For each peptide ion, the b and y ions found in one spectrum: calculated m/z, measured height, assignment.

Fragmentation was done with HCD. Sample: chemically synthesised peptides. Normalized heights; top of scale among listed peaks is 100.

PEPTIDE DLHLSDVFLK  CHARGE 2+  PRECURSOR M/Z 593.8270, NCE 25
147.113	11	y1
229.118	2	b2
260.197	7	y2
366.177	35	b3
407.265	4	y3
464.232	1	b8++
479.261	13	b4
479.771	100	y8++
506.334	10	y4
536.313	21	y9++
566.293	3	b5
621.361	3	y5
681.320	8	b6
708.393	22	y6
780.389	7	b7
821.477	26	y7
927.457	9	b8
958.536	5	y8
1040.541	5	b9

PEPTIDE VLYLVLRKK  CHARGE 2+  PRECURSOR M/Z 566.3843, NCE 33
147.113	8	y1
213.160	50	b2
275.208	4	y2
322.234	3	y5++
376.223	26	b3
378.776	8	y6++
431.309	9	y3
460.308	44	y7++
489.307	6	b4
516.850	21	y8++
544.393	32	y4
643.461	66	y5
756.545	66	y6
857.561	3	b7
919.609	100	y7
985.656	6	b8
1032.693	10	y8

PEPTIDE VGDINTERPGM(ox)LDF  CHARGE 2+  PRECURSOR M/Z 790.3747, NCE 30
157.097	7	b2
166.086	7	y1
272.124	100	b3
281.113	11	y2
385.208	8	b4
394.197	2	y3
443.225	3	b8++
499.251	4	b5
593.780	6	b11++
600.299	4	b6
650.322	2	b12++
695.307	23	y6
707.835	5	b13++
712.330	2	y12++
729.341	4	b7
851.408	17	y7
885.442	31	b8
980.451	17	y8
1039.517	3	b10
1081.498	23	y9
1186.552	6	b11
1195.541	43	y10
1308.625	5	y11
1414.663	2	b13
1423.652	2	y12
1480.674	5	y13

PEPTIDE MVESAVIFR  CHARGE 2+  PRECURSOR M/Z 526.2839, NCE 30
175.119	9	y1
231.116	33	b2
322.187	9	y2
360.159	6	b3
435.271	13	y3
534.340	13	y4
605.377	13	y5
692.409	42	y6
821.452	100	y7
920.520	15	y8

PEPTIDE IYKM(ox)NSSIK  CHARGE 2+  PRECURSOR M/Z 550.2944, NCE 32
147.113	64	y1
260.197	10	y2
277.155	16	b2
347.229	4	y3
405.250	2	b3
412.221	66	y7++
434.261	4	y4
493.752	100	y8++
548.304	15	y5
552.285	4	b4
666.328	2	b5
695.339	51	y6
823.434	74	y7
840.392	9	b7
953.476	4	b8
986.498	25	y8

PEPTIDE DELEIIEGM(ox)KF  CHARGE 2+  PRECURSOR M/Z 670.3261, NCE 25
166.086	20	y1
245.077	100	b2
294.181	18	y2
358.161	52	b3
427.228	2	y7++
441.217	5	y3
487.203	87	b4
498.238	44	y4
548.291	18	y9++
600.288	39	b5
627.281	60	y5
713.372	13	b6
740.365	97	y6
842.414	7	b7
853.449	84	y7
899.436	3	b8
982.491	74	y8
1046.471	3	b9
1095.575	34	y9
1174.566	3	b10